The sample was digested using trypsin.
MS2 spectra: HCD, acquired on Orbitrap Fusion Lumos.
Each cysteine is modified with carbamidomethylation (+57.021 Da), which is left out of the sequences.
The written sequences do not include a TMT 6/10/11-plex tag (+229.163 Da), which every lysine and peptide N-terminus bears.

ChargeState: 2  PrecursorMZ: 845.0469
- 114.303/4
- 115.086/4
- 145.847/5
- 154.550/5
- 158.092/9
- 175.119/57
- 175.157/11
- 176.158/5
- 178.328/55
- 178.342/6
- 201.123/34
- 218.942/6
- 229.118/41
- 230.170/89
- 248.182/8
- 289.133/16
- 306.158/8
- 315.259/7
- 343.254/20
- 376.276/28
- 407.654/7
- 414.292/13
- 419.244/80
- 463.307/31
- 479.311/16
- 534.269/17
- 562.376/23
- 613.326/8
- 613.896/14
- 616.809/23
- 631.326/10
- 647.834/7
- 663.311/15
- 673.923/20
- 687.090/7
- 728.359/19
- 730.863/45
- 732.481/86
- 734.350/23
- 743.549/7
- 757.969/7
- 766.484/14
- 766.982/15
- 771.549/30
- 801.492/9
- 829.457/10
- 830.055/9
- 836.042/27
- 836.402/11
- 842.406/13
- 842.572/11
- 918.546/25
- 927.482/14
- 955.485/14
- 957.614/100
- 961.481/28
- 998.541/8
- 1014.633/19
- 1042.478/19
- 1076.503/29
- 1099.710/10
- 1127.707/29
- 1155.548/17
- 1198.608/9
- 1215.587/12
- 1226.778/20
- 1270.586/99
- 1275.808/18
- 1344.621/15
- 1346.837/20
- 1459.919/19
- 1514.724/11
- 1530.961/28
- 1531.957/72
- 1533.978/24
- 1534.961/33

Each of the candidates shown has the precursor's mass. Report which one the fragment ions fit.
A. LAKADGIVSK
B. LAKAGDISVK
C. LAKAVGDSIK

Option A. Matched b and y ion counts: 17 for A, 12 for B and 9 for C.

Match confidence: 99%
Peaks accounted for:
230.170 whole tag
315.259 a1+
343.254 b1+
376.276 y1+
414.292 b2+
463.307 y2+
479.311 b5++
562.376 y3+
613.896 b8++
673.923 y9++
732.481 y5+
743.549 a3+
771.549 b3+
836.042 prec-H2O++
918.546 y7+
957.614 b5+
1014.633 b6+
1127.707 b7+
1226.778 b8+
1275.808 y8+
1346.837 y9+